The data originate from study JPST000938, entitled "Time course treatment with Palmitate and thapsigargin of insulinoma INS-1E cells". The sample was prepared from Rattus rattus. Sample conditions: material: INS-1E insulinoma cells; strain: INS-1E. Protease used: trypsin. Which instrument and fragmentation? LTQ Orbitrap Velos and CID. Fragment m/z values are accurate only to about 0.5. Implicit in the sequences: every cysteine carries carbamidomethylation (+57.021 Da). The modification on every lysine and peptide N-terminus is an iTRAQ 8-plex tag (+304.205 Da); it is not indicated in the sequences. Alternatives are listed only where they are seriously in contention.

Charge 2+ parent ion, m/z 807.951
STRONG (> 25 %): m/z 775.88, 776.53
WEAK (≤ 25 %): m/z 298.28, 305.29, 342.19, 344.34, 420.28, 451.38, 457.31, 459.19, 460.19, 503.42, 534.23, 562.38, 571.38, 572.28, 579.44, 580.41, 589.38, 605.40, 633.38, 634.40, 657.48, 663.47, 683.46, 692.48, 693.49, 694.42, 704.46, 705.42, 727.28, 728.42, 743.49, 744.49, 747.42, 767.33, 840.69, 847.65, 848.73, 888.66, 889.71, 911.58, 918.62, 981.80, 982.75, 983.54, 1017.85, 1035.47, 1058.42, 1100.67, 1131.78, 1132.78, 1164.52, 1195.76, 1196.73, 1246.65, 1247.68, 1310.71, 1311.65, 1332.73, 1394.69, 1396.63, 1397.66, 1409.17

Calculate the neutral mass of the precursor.
Using (m/z − 1.00728) × 2, the mass is 1613.887 Da.

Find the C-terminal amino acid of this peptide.
K = lysine.

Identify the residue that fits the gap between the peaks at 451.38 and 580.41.
The residue mass of glutamate (E) is 129.04, which matches the gap of 129.03.

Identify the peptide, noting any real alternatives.
DNVAALM[+15.9949]EK
How sure: 0.99
Close rivals: none found

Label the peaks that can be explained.
451.38: y1; 580.41: y2; 727.28: y3; 840.69: y4; 911.58: y5; 982.75: y6; 1195.76: y8; 420.28: b1; 534.23: b2; 633.38: b3; 704.46: b4; 888.66: b6; 1035.47: b7; 1164.52: b8; 562.38: y2-H2O; 605.40: a3; 634.40: b3 isotope; 705.42: b4 isotope; 728.42: y3 isotope; 889.71: b6 isotope; 1196.73: y8 isotope